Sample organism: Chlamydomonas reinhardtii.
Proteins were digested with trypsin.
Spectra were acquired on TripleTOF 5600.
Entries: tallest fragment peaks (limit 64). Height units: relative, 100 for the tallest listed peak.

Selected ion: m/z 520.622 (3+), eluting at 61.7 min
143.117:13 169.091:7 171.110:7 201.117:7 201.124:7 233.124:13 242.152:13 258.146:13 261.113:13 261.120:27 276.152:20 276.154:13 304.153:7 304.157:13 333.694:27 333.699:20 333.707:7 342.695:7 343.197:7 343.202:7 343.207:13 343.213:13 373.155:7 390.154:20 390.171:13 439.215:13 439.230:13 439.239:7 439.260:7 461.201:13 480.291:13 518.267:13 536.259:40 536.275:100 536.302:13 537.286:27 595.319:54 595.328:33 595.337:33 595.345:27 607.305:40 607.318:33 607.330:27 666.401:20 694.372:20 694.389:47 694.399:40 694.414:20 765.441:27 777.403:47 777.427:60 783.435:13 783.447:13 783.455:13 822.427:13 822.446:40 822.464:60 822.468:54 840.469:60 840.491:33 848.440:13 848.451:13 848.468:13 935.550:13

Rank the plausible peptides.
EVIRDVAGLAPYEK (prob. 99%)

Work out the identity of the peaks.
y2: 276.154
y3: 439.215
y4: 536.275
y5: 607.305
y5^2: 304.157
y7: 777.403
y8: 848.451
b7: 783.435
b8: 840.469
y2-H2O: 258.146
y4-H2O: 518.267
b4-H2O: 480.291
b5-H2O: 595.319
b6-H2O: 694.389
b8-H2O: 822.446
a2: 201.124
int(AGL): 242.152
int(APYE): 461.201

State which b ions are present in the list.
b7 and b8.

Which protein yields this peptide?
60S ribosomal protein L36 (CHLRE_12g484050v5, A8JHU2), residues 41 to 54.

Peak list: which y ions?
y2, y3, y4, y5, y7 and y8.